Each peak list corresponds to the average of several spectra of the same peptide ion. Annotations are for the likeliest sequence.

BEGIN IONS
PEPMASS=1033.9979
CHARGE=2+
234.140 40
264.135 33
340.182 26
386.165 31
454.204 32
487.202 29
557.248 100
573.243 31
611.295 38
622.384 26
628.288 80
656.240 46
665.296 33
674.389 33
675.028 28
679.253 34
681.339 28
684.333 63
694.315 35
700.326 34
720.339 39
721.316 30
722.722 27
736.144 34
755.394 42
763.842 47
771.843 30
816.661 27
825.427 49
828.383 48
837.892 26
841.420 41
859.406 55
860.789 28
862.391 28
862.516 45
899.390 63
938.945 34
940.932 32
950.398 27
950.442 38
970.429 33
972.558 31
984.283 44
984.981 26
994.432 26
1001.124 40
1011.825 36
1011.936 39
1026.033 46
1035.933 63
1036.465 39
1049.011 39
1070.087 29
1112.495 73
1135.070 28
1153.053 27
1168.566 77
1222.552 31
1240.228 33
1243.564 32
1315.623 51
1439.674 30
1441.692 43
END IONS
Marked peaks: 1168.566 = y12, 1439.674 = y15, 720.339 = y15^2+, 557.248 = b6, 628.288 = b7, 899.390 = b10, 970.429 = b11, 1112.495 = b13, 1243.564 = b14, 1222.552 = y13-NH3, 611.295 = y13-H2O^2+
Best hit: TPGSDVAAEAAAAMAAASMVFK - good; or PTGSDVAAEAAAAMAAASMVFK - speculative
PTMs: none
Molecular formula: C88H143N23O30S2
Backbone bonds with an ion: 6 of 21
Order not fixed by the main ion series: T1-V6, A8-A10, A15-K22

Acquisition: Material from Zea mays was analysed. Fragmentation was done with CID.